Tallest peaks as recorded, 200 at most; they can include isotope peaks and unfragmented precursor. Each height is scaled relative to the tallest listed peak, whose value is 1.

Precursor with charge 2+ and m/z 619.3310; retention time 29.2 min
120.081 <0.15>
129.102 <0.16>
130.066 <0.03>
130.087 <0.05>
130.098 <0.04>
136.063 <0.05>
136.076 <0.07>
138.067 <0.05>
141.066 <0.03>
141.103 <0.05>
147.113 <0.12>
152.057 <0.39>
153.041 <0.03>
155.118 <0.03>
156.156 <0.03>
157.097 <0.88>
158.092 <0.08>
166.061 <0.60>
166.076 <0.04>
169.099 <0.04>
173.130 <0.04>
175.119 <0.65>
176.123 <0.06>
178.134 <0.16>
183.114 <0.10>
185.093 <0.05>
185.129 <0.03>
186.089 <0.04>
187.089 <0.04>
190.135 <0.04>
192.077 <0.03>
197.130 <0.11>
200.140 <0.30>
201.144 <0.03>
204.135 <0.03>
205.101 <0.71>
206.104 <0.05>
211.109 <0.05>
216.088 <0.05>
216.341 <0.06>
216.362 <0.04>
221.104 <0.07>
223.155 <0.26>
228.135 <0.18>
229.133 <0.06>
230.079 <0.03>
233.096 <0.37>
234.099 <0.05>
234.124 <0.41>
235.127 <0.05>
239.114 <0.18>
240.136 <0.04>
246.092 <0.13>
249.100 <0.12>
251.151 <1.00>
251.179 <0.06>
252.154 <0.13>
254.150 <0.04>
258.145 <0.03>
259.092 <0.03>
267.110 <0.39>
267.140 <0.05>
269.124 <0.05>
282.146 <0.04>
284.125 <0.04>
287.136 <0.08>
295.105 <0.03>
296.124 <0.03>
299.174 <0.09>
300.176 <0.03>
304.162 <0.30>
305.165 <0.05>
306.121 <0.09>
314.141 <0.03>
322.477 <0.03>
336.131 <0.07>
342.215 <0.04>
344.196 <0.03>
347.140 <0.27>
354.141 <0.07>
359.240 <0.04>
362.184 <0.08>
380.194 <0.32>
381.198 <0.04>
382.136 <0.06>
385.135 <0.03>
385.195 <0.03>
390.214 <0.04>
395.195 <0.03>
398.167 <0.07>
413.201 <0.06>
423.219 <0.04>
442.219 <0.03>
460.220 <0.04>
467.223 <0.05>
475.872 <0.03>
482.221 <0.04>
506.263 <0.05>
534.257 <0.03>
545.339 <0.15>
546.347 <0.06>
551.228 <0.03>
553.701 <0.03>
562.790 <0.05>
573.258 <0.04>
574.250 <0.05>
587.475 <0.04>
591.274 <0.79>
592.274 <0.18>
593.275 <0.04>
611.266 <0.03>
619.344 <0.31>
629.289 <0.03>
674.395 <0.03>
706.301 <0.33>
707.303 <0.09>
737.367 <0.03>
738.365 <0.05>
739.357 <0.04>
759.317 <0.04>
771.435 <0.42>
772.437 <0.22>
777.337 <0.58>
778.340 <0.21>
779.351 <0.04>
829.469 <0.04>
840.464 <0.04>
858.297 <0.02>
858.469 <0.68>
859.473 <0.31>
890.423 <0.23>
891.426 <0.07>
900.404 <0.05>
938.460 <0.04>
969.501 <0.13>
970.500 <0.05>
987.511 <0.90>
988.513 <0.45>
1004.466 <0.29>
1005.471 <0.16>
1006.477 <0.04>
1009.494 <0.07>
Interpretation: IHESPESVIAR - 99%
Mass error: +1.0 ppm
Bonds covered: 7 of 10
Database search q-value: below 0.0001
Observed mass: 1236.647 Da
Order not fixed by the main ion series: P5-E6, S7-V8, I9-A10
Interpreted peaks: 251.151 b2+, 987.511 y9+, 858.469 y8+, 175.119 y1+, 988.513 y9+ isotope, 771.435 y7+, 380.194 b3+, 859.473 y8+ isotope, 223.155 a2+, 772.437 y7+ isotope, 545.339 y5+, 252.154 b2+ isotope, 969.501 y9-H2O+, 362.184 b3-H2O+, 158.092 y1-NH3+, 354.141 internal-HES, 336.131 internal-HES-H2O, 176.123 y1+ isotope, 229.133 y2-NH3+, 546.347 y5+ isotope, 413.201 internal-PESV, 562.790 y10++, 467.223 b4+, 970.500 y9-H2O+ isotope, 840.464 y8-H2O+, 342.215 y3-NH3+, 359.240 y3+, 381.198 b3+ isotope

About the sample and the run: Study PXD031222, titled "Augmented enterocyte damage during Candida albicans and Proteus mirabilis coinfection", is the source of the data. Species in the dataset: Candida albicans and Proteus mirabilis HI4320. Experimental condition: strain: HI4320; medium: KBM cell culture medium; treatment: none (unconditioned medium); time: 5 h. The proteins had been digested by trypsin. Instrument used: Q Exactive HF.